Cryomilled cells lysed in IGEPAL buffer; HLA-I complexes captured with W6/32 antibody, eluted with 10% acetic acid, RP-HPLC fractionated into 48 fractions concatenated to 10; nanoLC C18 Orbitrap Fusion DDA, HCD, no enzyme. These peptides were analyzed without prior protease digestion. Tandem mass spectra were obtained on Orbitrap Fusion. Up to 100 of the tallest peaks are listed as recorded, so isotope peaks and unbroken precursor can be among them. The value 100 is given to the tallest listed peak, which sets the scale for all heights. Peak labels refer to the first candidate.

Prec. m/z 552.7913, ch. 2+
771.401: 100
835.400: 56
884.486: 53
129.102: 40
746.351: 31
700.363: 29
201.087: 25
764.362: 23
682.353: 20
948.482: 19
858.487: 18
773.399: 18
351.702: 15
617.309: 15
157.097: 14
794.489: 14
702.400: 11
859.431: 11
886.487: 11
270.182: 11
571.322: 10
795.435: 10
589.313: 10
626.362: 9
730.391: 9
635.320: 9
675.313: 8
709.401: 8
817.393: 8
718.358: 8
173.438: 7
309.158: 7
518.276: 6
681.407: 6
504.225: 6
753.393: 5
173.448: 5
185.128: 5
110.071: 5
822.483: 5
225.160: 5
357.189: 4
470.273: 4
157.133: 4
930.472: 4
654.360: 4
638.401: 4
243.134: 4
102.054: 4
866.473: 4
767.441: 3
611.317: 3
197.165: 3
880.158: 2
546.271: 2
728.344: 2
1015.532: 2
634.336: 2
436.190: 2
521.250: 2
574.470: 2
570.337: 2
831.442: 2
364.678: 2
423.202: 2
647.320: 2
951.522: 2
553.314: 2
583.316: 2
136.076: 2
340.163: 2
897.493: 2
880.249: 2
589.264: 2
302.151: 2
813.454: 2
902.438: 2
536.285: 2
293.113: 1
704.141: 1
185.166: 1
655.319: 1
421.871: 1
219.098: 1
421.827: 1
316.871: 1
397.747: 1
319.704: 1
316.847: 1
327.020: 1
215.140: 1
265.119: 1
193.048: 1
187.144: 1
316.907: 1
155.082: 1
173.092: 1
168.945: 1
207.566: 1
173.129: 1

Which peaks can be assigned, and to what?
| m/z | ion |
|---|---|
| 219.098 | y2+ +EA |
| 635.320 | y5+ +RM(+15.99)I |
| 764.362 | y6+ +E |
| 835.400 | y7+ +A |
| 948.482 | y8+ +I |
| 157.097 | b2+ +GV |
| 270.182 | b3+ +I |
| 626.362 | b6+ +AER |
| 773.399 | b7+ +M(+15.99) |
| 886.487 | b8+ +I |
| 1015.532 | b9+ +E |
| 201.087 | y2-H2O+ |
| 571.322 | y5-CH4SO+ |
| 617.309 | y5-H2O+ |
| 309.158 | y5-H2O++ |
| 700.363 | y6-CH4SO+ |
| 746.351 | y6-H2O+ |
| 771.401 | y7-CH4SO+ |
| 817.393 | y7-H2O+ |
| 884.486 | y8-CH4SO+ |
| 930.472 | y8-H2O+ |
| 709.401 | b7-CH4SO+ |
| 822.483 | b8-CH4SO+ |
| 951.522 | b9-CH4SO+ |
| 129.102 | a2+ |
| 858.487 | a8+ |
| 357.189 | internal AER |
| 470.273 | internal IAER |
| 504.225 | internal AERM(+15.99) |
| 546.271 | internal ERM(+15.99)I |
| 102.054 | imm E |

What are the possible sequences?
GVIAERM(+15.99)IEA
Match probability: 99%

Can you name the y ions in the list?
y2, y5, y6, y7 and y8.

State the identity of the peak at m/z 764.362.
At m/z 764.362 the ion is y6+, which denotes the last 6 residues (ERMIEA), charge 1+.

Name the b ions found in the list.
b2, b3, b6, b7, b8 and b9.